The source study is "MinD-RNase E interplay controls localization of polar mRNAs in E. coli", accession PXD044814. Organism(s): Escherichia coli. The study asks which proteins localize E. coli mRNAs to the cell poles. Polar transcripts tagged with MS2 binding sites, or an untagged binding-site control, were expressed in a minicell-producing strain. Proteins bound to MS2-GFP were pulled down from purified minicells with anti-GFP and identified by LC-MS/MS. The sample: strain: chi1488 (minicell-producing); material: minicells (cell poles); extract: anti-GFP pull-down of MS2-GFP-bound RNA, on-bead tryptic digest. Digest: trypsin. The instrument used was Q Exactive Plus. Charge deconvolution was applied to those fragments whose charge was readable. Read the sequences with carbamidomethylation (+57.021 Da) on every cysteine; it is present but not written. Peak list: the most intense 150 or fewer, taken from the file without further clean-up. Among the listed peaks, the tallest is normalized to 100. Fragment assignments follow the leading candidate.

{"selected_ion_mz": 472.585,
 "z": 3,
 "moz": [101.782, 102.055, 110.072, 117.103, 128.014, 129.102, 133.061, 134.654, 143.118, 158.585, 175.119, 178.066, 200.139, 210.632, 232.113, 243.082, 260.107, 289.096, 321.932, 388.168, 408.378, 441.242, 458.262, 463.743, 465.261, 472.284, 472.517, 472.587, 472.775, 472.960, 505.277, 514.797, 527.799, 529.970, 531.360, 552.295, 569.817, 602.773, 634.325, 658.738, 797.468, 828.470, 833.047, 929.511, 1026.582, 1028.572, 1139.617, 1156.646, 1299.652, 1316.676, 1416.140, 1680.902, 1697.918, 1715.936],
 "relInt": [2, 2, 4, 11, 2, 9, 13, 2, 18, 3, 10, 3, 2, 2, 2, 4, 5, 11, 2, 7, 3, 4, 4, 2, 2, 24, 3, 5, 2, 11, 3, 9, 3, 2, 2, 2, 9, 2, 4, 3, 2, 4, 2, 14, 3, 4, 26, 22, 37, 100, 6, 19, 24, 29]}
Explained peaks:
y12	1316.676
y12-NH3	1299.652
y11-NH3	1139.617
y11	1156.646
y1	133.061
int CQ	289.096
y10^2+	514.797
y11-H2O^2+	569.817
b3	388.168
b2	260.107
precursor^3+	472.587
y8	828.470
a2	232.113
Peptide candidates:
1) VCQVTGKRPVTGN (secure)
Formula: C58H102N20O19S
Calculated mass: 1414.7351 Da
Bond coverage: 5 of 12
Termini: one end was not made by the enzyme
Order taken from the database: V4-T5, G6-G12